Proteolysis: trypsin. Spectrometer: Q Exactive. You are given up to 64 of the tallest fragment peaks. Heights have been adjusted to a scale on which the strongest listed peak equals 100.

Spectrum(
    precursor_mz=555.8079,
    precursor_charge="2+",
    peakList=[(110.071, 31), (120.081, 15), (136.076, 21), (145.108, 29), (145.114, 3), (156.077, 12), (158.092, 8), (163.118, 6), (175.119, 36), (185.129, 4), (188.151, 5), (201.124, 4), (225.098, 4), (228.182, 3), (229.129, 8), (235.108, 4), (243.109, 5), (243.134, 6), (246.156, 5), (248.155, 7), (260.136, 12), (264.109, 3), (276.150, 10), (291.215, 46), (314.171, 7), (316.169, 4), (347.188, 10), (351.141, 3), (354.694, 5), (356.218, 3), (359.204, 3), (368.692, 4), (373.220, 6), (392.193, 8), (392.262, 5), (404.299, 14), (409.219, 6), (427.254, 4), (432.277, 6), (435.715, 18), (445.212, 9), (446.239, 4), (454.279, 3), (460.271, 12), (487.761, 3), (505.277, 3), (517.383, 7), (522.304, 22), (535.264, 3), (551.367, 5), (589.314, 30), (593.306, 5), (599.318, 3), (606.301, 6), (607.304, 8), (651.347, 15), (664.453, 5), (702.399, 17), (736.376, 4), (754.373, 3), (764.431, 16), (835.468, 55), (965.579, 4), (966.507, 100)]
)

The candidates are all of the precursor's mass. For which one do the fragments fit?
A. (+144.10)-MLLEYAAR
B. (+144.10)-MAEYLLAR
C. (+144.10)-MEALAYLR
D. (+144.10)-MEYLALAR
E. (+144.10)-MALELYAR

Best fit: E

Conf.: very strong
What each peak is: 835.468 (y7) | 175.119 (y1) | 589.314 (b4) | 145.108 (tag ion) | 522.304 (y4) | 136.076 (imm Y) | 702.399 (b5) | 764.431 (y6) | 651.347 (y5) | 460.271 (b3) | 276.150 (b1) | 347.188 (b2) | 229.129 (y2-NH3) | 392.193 (y3-NH3) | 158.092 (y1-NH3) | 248.155 (a1) | 314.171 (int(ALE)) | 243.134 (int(LE)) | 409.219 (y3) | 432.277 (a3) | 246.156 (y2) | 185.129 (int(AL)) | 427.254 (int(ALEL)) | 235.108 (int(YA)) | 356.218 (int(LEL)) | 505.277 (y4-NH3)